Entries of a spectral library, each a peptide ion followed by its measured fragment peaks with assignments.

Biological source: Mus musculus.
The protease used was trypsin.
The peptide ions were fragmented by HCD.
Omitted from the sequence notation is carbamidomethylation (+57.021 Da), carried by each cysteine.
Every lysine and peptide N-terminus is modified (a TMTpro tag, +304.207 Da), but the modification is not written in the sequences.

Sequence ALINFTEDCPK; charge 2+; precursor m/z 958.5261
<peaks>
120.081 6 [Imm-F]
149.633 4
155.498 5
160.220 4
162.819 3
186.542 3
195.104 5
205.324 4
230.170 13
232.177 14
233.181 19
243.055 4
305.214 20 [tag ion]
348.256 14 [a1+]
352.619 4
357.723 4
370.024 4
376.251 77 [b1+]
388.238 4
388.288 8
418.300 5
451.321 21 [y1+]
461.341 10 [a2+]
489.336 60 [b2+]
532.386 5
548.373 84 [y2+]
574.425 8 [a3+]
602.419 49 [b3+]
631.455 5
708.403 75 [y3+]
716.464 35 [b4+]
762.433 7
806.419 4
823.430 22 [y4+]
835.535 10 [a5+]
863.534 34 [b5+]
944.979 5
949.515 10 [precursor-H2O++]
952.472 15 [y5+]
964.576 12 [b6+]
1053.519 20 [y6+]
1093.616 15 [b7+]
1191.619 4 [b8-NH3+]
1200.584 21 [y7+]
1208.647 59 [b8+]
1219.116 4
1314.633 39 [y8+]
1350.661 5 [b9-H2O+]
1368.684 27 [b9+]
1427.724 21 [y9+]
1540.801 14 [y10+]
1611.835 7
1683.873 9
1686.874 7
1737.899 12
1754.913 45
1755.909 100
1758.922 24
1812.438 5
</peaks>
Confidence: 99%

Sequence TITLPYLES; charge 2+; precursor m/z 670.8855
<peaks>
120.081 6
136.076 5 [Imm-Y]
199.071 7
215.139 7 [IT internal]
217.082 22 [y2-H2O+]
230.170 2
233.129 25 [PY-CO internal]
235.092 2 [y2+]
243.134 12 [LE internal]
249.160 2 [YL-CO internal]
261.124 26 [PY internal]
277.155 2 [YL internal]
301.696 3
305.214 2 [tag ion]
330.166 4 [y3-H2O+]
346.212 2
348.177 2 [y3+]
358.237 9
367.242 3
374.208 10 [LPY internal]
406.198 1 [YLE internal]
406.262 10 [b1+]
415.770 9
451.321 11
475.256 3 [TLPY internal]
491.299 1
491.351 2 [a2+]
501.336 2 [b2-H2O+]
503.250 7 [PYLE internal]
508.342 2
519.347 10 [b2+]
552.370 8
576.368 5
602.384 21 [b3-H2O+]
608.292 5 [y5+]
613.333 4
620.394 39 [b3+]
623.405 2
665.456 2
686.851 3
687.351 6
689.452 4
705.483 9 [a4+]
715.468 22 [b4-H2O+]
733.478 100 [b4+]
736.495 1
737.850 3
738.350 6
738.432 3
743.893 3
776.414 3
794.885 2
807.913 3
808.416 5
808.914 7
826.451 1
830.535 2 [b5+]
857.950 2
858.449 4
864.421 2
864.921 3
965.599 8 [a6+]
993.595 38 [b6+]
1106.676 4 [b7+]
</peaks>
Confidence: 99%

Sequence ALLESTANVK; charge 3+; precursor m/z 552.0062
<peaks>
125.071 2
145.097 3 [TA-CO internal]
153.066 5
161.092 2 [ST-CO internal]
171.077 7 [ST-H2O internal]
173.092 3 [TA internal]
181.061 5
186.087 5 [AN internal]
186.124 7
189.087 2 [ST internal]
199.071 4
201.124 2
230.170 4
242.114 2
243.134 4 [LE internal]
264.098 2
282.109 3
287.135 2 [TAN internal]
301.714 6
305.214 4 [tag ion]
312.156 2
366.235 15
376.252 8 [b1+]
388.288 4
400.746 9
404.283 4
409.751 2
435.754 2
442.265 21
450.318 4
451.270 8
451.320 100 [y1+]
463.786 3
486.789 8
489.336 40 [b2+]
495.283 3
534.805 3
538.353 2
550.389 24 [y2+]
560.373 9
601.418 2
602.356 8
602.420 54 [b3+]
603.379 3
629.395 4
647.405 19 [y3-NH3+]
664.432 38 [y3+]
675.400 4
718.443 12 [y4-NH3+]
731.463 42 [b4+]
735.469 10 [y4+]
760.489 4
800.485 19 [b5-H2O+]
818.495 14 [b5+]
836.517 2 [y5+]
845.438 5
883.523 2
901.532 11 [b6-H2O+]
906.524 3 [y6-NH3+]
919.543 5 [b6+]
972.572 4 [b7-H2O+]
989.560 9
990.576 6 [b7+]
1104.623 5 [b8+]
</peaks>
Confidence: 99%